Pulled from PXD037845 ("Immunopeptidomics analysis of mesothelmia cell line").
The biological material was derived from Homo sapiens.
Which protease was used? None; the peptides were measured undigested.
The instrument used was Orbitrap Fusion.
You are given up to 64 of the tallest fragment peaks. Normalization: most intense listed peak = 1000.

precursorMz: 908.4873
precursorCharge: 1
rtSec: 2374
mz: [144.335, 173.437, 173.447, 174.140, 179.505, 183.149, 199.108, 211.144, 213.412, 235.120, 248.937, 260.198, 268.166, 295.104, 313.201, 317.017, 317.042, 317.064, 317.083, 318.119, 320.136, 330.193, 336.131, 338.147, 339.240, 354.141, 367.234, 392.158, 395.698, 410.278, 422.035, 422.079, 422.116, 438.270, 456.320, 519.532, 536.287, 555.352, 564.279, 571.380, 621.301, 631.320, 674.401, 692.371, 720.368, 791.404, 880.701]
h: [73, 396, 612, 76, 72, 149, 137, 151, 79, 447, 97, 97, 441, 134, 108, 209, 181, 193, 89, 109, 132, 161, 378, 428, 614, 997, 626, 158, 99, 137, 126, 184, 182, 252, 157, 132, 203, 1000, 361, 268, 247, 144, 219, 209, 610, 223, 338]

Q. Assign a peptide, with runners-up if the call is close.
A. SEHPLGVAV
Estimated probability: 99%

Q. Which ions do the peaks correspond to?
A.
| m/z | ion |
|---|---|
| 268.17 | int PLG |
| 354.14 | b3 |
| 367.23 | int PLGV |
| 438.27 | int PLGVA |
| 536.29 | a5 |
| 555.35 | y6 |
| 564.28 | b5 |
| 621.30 | b6 |
| 692.37 | a7 |
| 720.37 | b7 |
| 791.40 | b8 |

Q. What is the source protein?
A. Copper-transporting ATPase 2 (ATP7B, P35670), residues 1067 to 1075.

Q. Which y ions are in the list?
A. y6.

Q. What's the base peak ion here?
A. m/z 555.352 is y6: the last 6 residues (PLGVAV), charge 1+.

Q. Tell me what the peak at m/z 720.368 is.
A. The peak at m/z 720.368 is the ion b7, which here means the first 7 residues (SEHPLGV), charge 1+.